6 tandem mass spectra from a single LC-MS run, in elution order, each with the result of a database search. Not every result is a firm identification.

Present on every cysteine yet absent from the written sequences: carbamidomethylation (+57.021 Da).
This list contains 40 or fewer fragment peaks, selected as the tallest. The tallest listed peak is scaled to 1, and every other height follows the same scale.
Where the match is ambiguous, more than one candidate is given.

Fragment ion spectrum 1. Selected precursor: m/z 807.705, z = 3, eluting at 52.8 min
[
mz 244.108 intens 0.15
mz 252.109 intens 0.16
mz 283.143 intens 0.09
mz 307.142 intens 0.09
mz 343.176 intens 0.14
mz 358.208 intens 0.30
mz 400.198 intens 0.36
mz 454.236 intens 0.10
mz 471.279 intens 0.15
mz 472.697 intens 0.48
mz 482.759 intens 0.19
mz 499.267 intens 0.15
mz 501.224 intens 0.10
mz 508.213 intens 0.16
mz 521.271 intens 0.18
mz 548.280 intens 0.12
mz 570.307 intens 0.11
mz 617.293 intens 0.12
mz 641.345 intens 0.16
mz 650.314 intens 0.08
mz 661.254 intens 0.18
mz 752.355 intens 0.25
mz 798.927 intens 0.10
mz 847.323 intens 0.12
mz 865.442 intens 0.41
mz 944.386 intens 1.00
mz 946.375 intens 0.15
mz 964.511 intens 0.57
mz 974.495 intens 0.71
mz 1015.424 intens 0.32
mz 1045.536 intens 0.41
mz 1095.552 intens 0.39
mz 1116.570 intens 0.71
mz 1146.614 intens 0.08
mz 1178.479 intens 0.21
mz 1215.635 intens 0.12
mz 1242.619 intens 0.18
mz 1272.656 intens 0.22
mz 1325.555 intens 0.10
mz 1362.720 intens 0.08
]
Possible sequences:
1) IAEHETALVMFYAPWCGHCK at M+1 [99%]
Molecular formula: C109H158N28O29S3; Calculated monoisotopic mass: 2419.0912 Da; Backbone bonds with an ion: 10 of 19
Peak identities:
[
mz 244.108 intens 0.15 [n/a]
mz 252.109 intens 0.16 [n/a]
mz 283.143 intens 0.09 [n/a]
mz 307.142 intens 0.09 [y2]
mz 343.176 intens 0.14 [n/a]
mz 358.208 intens 0.30 [n/a]
mz 400.198 intens 0.36 [n/a]
mz 454.236 intens 0.10 [n/a]
mz 471.279 intens 0.15 [n/a]
mz 472.697 intens 0.48 [y7^2+]
mz 482.759 intens 0.19 [b9^2+]
mz 499.267 intens 0.15 [n/a]
mz 501.224 intens 0.10 [y4]
mz 508.213 intens 0.16 [y8^2+]
mz 521.271 intens 0.18 [n/a]
mz 548.280 intens 0.12 [b10^2+]
mz 570.307 intens 0.11 [n/a]
mz 617.293 intens 0.12 [n/a]
mz 641.345 intens 0.16 [n/a]
mz 650.314 intens 0.08 [n/a]
mz 661.254 intens 0.18 [y5]
mz 752.355 intens 0.25 [b7]
mz 798.927 intens 0.10 [n/a]
mz 847.323 intens 0.12 [n/a]
mz 865.442 intens 0.41 [b8]
mz 944.386 intens 1.00 [y7]
mz 946.375 intens 0.15 [n/a]
mz 964.511 intens 0.57 [b9]
mz 974.495 intens 0.71 [n/a]
mz 1015.424 intens 0.32 [y8]
mz 1045.536 intens 0.41 [n/a]
mz 1095.552 intens 0.39 [b10]
mz 1116.570 intens 0.71 [n/a]
mz 1146.614 intens 0.08 [n/a]
mz 1178.479 intens 0.21 [y9]
mz 1215.635 intens 0.12 [n/a]
mz 1242.619 intens 0.18 [b11]
mz 1272.656 intens 0.22 [n/a]
mz 1325.555 intens 0.10 [y10]
mz 1362.720 intens 0.08 [n/a]
]

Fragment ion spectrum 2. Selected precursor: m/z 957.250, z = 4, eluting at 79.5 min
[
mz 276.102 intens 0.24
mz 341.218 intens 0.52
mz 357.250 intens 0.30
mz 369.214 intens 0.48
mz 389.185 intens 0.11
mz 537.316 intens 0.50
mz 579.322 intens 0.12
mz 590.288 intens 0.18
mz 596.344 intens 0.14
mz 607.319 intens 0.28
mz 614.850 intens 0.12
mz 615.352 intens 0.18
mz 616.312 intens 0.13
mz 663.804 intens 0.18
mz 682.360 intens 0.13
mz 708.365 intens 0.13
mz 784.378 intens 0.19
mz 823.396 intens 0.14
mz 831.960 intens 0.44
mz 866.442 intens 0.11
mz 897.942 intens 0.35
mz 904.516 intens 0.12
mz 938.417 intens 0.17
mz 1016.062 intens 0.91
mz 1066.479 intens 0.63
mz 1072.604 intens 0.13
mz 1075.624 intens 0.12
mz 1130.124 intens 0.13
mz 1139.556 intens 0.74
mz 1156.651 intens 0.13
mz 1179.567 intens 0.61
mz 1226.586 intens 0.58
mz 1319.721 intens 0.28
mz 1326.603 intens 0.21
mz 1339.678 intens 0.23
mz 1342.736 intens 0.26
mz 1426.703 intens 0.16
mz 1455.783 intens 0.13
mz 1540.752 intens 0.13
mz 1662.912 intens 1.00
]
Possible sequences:
1) HLDQLTDDQIM[Oxidation]QLNLPTGIPFVYTLDDNLKPIK at M+1 [85%]
2) HLDQLTDDQIM[Oxidation]QLN[Deamidated]LPTGIPFVYTLDDNLKPIK [5%]
The 1 Da shift has two readings: isotope or deamidation.
Molecular formula: C172H274N42O54S; Calculated monoisotopic mass: 3823.9706 Da; Backbone bonds with an ion: 14 of 32
Peak identities (best match):
[
mz 276.102 intens 0.24 [int M[Oxidation]Q]
mz 341.218 intens 0.52 [int LNL]
mz 357.250 intens 0.30 [y3]
mz 369.214 intens 0.48 [int LPTG]
mz 389.185 intens 0.11 [int QIM[Oxidation]]
mz 537.316 intens 0.50 [n/a]
mz 579.322 intens 0.12 [a5]
mz 590.288 intens 0.18 [b10^2+]
mz 596.344 intens 0.14 [n/a]
mz 607.319 intens 0.28 [b5]
mz 614.850 intens 0.12 [n/a]
mz 615.352 intens 0.18 [n/a]
mz 616.312 intens 0.13 [n/a]
mz 663.804 intens 0.18 [b11^2+]
mz 682.360 intens 0.13 [n/a]
mz 708.365 intens 0.13 [b6]
mz 784.378 intens 0.19 [b13^2+]
mz 823.396 intens 0.14 [b7]
mz 831.960 intens 0.44 [y14^2+]
mz 866.442 intens 0.11 [n/a]
mz 897.942 intens 0.35 [b15^2+]
mz 904.516 intens 0.12 [n/a]
mz 938.417 intens 0.17 [b8]
mz 1016.062 intens 0.91 [y18^2+]
mz 1066.479 intens 0.63 [b9]
mz 1072.604 intens 0.13 [y19^2+]
mz 1075.624 intens 0.12 [n/a]
mz 1130.124 intens 0.13 [n/a]
mz 1139.556 intens 0.74 [n/a]
mz 1156.651 intens 0.13 [y10]
mz 1179.567 intens 0.61 [b10]
mz 1226.586 intens 0.58 [n/a]
mz 1319.721 intens 0.28 [y11]
mz 1326.603 intens 0.21 [b11]
mz 1339.678 intens 0.23 [n/a]
mz 1342.736 intens 0.26 [n/a]
mz 1426.703 intens 0.16 [n/a]
mz 1455.783 intens 0.13 [n/a]
mz 1540.752 intens 0.13 [n/a]
mz 1662.912 intens 1.00 [y14]
]

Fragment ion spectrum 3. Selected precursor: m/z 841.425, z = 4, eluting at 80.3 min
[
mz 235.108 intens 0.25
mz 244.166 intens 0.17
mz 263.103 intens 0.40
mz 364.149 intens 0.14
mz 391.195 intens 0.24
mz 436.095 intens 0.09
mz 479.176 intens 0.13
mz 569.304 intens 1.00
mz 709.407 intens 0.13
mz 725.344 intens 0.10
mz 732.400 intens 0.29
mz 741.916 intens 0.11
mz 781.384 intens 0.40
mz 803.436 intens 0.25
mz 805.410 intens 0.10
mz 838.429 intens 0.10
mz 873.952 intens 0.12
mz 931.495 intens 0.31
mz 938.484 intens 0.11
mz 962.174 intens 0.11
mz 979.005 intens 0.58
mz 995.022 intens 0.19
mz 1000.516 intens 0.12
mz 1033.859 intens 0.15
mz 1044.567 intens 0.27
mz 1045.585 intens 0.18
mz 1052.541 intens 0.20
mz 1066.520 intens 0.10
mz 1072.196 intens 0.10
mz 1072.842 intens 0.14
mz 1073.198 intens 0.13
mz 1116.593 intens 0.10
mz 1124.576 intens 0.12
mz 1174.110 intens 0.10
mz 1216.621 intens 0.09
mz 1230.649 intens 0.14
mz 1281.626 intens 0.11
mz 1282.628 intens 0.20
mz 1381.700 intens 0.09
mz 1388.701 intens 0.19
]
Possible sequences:
1) FDTDFYILDKFPLAVRPFYTMPDPNNPK at M+1 [99%]
Molecular formula: C160H229N35O43S; Calculated monoisotopic mass: 3360.6529 Da; Backbone bonds with an ion: 13 of 27
Peak identities:
[
mz 235.108 intens 0.25 [a2]
mz 244.166 intens 0.17 [y2]
mz 263.103 intens 0.40 [b2]
mz 364.149 intens 0.14 [b3]
mz 391.195 intens 0.24 [y7^2+]
mz 436.095 intens 0.09 [n/a]
mz 479.176 intens 0.13 [b4]
mz 569.304 intens 1.00 [y5]
mz 709.407 intens 0.13 [n/a]
mz 725.344 intens 0.10 [n/a]
mz 732.400 intens 0.29 [n/a]
mz 741.916 intens 0.11 [n/a]
mz 781.384 intens 0.40 [y7]
mz 803.436 intens 0.25 [n/a]
mz 805.410 intens 0.10 [n/a]
mz 838.429 intens 0.10 [y14^2+]
mz 873.952 intens 0.12 [n/a]
mz 931.495 intens 0.31 [n/a]
mz 938.484 intens 0.11 [n/a]
mz 962.174 intens 0.11 [n/a]
mz 979.005 intens 0.58 [y17^2+]
mz 995.022 intens 0.19 [n/a]
mz 1000.516 intens 0.12 [n/a]
mz 1033.859 intens 0.15 [y26^3+]
mz 1044.567 intens 0.27 [n/a]
mz 1045.585 intens 0.18 [n/a]
mz 1052.541 intens 0.20 [y18^2+]
mz 1066.520 intens 0.10 [n/a]
mz 1072.196 intens 0.10 [y27^3+]
mz 1072.842 intens 0.14 [n/a]
mz 1073.198 intens 0.13 [n/a]
mz 1116.593 intens 0.10 [y19^2+]
mz 1124.576 intens 0.12 [n/a]
mz 1174.110 intens 0.10 [y20^2+]
mz 1216.621 intens 0.09 [b20-18^2+]
mz 1230.649 intens 0.14 [y21^2+]
mz 1281.626 intens 0.11 [n/a]
mz 1282.628 intens 0.20 [b21-17^2+]
mz 1381.700 intens 0.09 [n/a]
mz 1388.701 intens 0.19 [n/a]
]

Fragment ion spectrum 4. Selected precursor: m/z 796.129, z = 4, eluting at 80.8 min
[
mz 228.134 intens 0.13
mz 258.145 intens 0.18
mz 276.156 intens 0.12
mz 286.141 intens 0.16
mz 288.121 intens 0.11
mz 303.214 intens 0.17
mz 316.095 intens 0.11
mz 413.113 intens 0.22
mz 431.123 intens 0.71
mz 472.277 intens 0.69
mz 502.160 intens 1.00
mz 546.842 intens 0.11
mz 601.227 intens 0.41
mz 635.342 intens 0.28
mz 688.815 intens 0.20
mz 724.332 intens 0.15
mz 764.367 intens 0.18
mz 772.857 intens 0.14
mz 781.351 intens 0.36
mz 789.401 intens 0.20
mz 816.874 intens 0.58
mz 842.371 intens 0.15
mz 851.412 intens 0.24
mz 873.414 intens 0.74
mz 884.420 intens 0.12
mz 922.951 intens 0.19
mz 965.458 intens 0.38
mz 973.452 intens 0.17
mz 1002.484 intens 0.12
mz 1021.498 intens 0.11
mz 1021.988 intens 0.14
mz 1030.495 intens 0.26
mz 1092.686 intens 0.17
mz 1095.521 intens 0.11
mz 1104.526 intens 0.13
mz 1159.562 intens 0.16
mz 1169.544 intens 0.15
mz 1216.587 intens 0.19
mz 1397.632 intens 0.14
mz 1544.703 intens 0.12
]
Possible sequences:
1) DGISQTLEEFGGTVLANACGPCIGQWDRK at M+2 [90%]
Molecular formula: C135H211N39O46S2; Calculated monoisotopic mass: 3178.4812 Da; Backbone bonds with an ion: 13 of 28
Peak identities:
[
mz 228.134 intens 0.13 [n/a]
mz 258.145 intens 0.18 [a3]
mz 276.156 intens 0.12 [n/a]
mz 286.141 intens 0.16 [b3]
mz 288.121 intens 0.11 [n/a]
mz 303.214 intens 0.17 [y2]
mz 316.095 intens 0.11 [n/a]
mz 413.113 intens 0.22 [n/a]
mz 431.123 intens 0.71 [n/a]
mz 472.277 intens 0.69 [n/a]
mz 502.160 intens 1.00 [n/a]
mz 546.842 intens 0.11 [n/a]
mz 601.227 intens 0.41 [n/a]
mz 635.342 intens 0.28 [n/a]
mz 688.815 intens 0.20 [y11^2+]
mz 724.332 intens 0.15 [y12^2+]
mz 764.367 intens 0.18 [n/a]
mz 772.857 intens 0.14 [n/a]
mz 781.351 intens 0.36 [y13^2+]
mz 789.401 intens 0.20 [y6]
mz 816.874 intens 0.58 [y14^2+]
mz 842.371 intens 0.15 [n/a]
mz 851.412 intens 0.24 [n/a]
mz 873.414 intens 0.74 [y15^2+]
mz 884.420 intens 0.12 [n/a]
mz 922.951 intens 0.19 [y16^2+]
mz 965.458 intens 0.38 [y26^3+]
mz 973.452 intens 0.17 [b9]
mz 1002.484 intens 0.12 [n/a]
mz 1021.498 intens 0.11 [y19-18^2+]
mz 1021.988 intens 0.14 [y19-17^2+]
mz 1030.495 intens 0.26 [y19^2+]
mz 1092.686 intens 0.17 [n/a]
mz 1095.521 intens 0.11 [y20-17^2+]
mz 1104.526 intens 0.13 [n/a]
mz 1159.562 intens 0.16 [y9]
mz 1169.544 intens 0.15 [n/a]
mz 1216.587 intens 0.19 [y10]
mz 1397.632 intens 0.14 [n/a]
mz 1544.703 intens 0.12 [n/a]
]

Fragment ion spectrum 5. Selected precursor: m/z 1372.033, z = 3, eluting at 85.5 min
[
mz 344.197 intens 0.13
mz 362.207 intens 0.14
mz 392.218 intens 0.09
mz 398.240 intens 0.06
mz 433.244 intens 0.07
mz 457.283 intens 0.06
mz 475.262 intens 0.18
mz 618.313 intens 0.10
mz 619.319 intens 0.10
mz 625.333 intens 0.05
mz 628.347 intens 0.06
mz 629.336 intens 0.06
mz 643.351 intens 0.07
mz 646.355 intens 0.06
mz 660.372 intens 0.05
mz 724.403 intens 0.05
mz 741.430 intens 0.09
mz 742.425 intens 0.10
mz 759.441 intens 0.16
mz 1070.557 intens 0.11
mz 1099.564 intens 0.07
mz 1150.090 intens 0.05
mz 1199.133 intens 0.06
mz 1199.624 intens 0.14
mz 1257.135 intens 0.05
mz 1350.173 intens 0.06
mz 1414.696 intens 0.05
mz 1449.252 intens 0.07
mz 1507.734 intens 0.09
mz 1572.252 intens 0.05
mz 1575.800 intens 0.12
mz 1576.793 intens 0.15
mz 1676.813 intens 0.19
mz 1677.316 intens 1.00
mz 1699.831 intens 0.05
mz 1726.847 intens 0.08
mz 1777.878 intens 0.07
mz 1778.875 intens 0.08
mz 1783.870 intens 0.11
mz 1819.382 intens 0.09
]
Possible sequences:
1) IFTIANVPIEWESVDVTPVRGPDGMFGIPQ[Deamidated]AAIDSVNR at M+2 [85%]
Molecular formula: C185H287N47O57S; Calculated monoisotopic mass: 4111.0725 Da; Backbone bonds with an ion: 14 of 37
Peak identities:
[
mz 344.197 intens 0.13 [b3-18]
mz 362.207 intens 0.14 [b3]
mz 392.218 intens 0.09 [n/a]
mz 398.240 intens 0.06 [int IANV]
mz 433.244 intens 0.07 [int FTIA]
mz 457.283 intens 0.06 [b4-18]
mz 475.262 intens 0.18 [y4]
mz 618.313 intens 0.10 [n/a]
mz 619.319 intens 0.10 [n/a]
mz 625.333 intens 0.05 [n/a]
mz 628.347 intens 0.06 [n/a]
mz 629.336 intens 0.06 [n/a]
mz 643.351 intens 0.07 [b6-17]
mz 646.355 intens 0.06 [n/a]
mz 660.372 intens 0.05 [b6]
mz 724.403 intens 0.05 [n/a]
mz 741.430 intens 0.09 [b7-18]
mz 742.425 intens 0.10 [b7-17]
mz 759.441 intens 0.16 [b7]
mz 1070.557 intens 0.11 [n/a]
mz 1099.564 intens 0.07 [y21^2+]
mz 1150.090 intens 0.05 [y22^2+]
mz 1199.133 intens 0.06 [n/a]
mz 1199.624 intens 0.14 [y23^2+]
mz 1257.135 intens 0.05 [y24^2+]
mz 1350.173 intens 0.06 [y26^2+]
mz 1414.696 intens 0.05 [y27^2+]
mz 1449.252 intens 0.07 [n/a]
mz 1507.734 intens 0.09 [y28^2+]
mz 1572.252 intens 0.05 [y29^2+]
mz 1575.800 intens 0.12 [n/a]
mz 1576.793 intens 0.15 [y15]
mz 1676.813 intens 0.19 [n/a]
mz 1677.316 intens 1.00 [y31^2+]
mz 1699.831 intens 0.05 [n/a]
mz 1726.847 intens 0.08 [y32^2+]
mz 1777.878 intens 0.07 [n/a]
mz 1778.875 intens 0.08 [n/a]
mz 1783.870 intens 0.11 [y33^2+]
mz 1819.382 intens 0.09 [b34^2+]
]

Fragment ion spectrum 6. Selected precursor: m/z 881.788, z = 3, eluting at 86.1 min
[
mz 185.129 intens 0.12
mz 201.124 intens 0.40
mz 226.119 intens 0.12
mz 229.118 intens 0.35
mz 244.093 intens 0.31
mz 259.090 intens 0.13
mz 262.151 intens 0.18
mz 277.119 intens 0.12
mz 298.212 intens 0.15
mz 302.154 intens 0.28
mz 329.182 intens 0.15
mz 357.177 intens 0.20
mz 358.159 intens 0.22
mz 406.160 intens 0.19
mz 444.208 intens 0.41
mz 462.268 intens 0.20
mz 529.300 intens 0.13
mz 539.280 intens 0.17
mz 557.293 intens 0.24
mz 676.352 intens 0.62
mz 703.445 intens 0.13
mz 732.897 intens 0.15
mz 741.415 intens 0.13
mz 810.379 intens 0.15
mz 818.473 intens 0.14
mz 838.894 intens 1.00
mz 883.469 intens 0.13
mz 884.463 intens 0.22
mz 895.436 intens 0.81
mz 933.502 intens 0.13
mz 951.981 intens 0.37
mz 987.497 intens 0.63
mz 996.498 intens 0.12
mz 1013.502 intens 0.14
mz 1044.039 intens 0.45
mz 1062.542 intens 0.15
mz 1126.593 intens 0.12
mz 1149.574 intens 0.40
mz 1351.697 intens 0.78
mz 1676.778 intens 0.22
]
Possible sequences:
1) SLQDIIAILGMD[Dehydrated]ELSEDDKLTVSR [70%]
2) SLQDIIAILGMDE[Dehydrated]LSEDDKLTVSR [15%]
Same sequence; the site is what is uncertain.
Peak identities (best match):
[
mz 185.129 intens 0.12 [int IA]
mz 201.124 intens 0.40 [b2]
mz 226.119 intens 0.12 [n/a]
mz 229.118 intens 0.35 [int DI]
mz 244.093 intens 0.31 [int QD]
mz 259.090 intens 0.13 [n/a]
mz 262.151 intens 0.18 [y2]
mz 277.119 intens 0.12 [n/a]
mz 298.212 intens 0.15 [int IIA]
mz 302.154 intens 0.28 [int LGM]
mz 329.182 intens 0.15 [b3]
mz 357.177 intens 0.20 [int LQD]
mz 358.159 intens 0.22 [n/a]
mz 406.160 intens 0.19 [n/a]
mz 444.208 intens 0.41 [b4]
mz 462.268 intens 0.20 [y4]
mz 529.300 intens 0.13 [a5]
mz 539.280 intens 0.17 [b5-18]
mz 557.293 intens 0.24 [b5]
mz 676.352 intens 0.62 [n/a]
mz 703.445 intens 0.13 [y6]
mz 732.897 intens 0.15 [n/a]
mz 741.415 intens 0.13 [b7]
mz 810.379 intens 0.15 [y14^2+]
mz 818.473 intens 0.14 [y7]
mz 838.894 intens 1.00 [y15^2+]
mz 883.469 intens 0.13 [n/a]
mz 884.463 intens 0.22 [n/a]
mz 895.436 intens 0.81 [y16^2+]
mz 933.502 intens 0.13 [y8]
mz 951.981 intens 0.37 [y17^2+]
mz 987.497 intens 0.63 [y18^2+]
mz 996.498 intens 0.12 [n/a]
mz 1013.502 intens 0.14 [n/a]
mz 1044.039 intens 0.45 [y19^2+]
mz 1062.542 intens 0.15 [y9]
mz 1126.593 intens 0.12 [n/a]
mz 1149.574 intens 0.40 [y10]
mz 1351.697 intens 0.78 [n/a]
mz 1676.778 intens 0.22 [y15]
]

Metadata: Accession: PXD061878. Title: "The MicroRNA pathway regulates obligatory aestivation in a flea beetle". Taxon: Psylliodes chrysocephalus. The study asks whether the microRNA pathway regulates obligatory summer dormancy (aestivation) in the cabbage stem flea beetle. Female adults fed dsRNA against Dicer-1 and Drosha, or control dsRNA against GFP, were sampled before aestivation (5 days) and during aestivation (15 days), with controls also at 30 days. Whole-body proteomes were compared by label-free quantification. Sample details: material: whole body, adult females (pool of 4). Protease for the digest: trypsin. The fragmentation method was HCD, and the measurements were made on Q Exactive.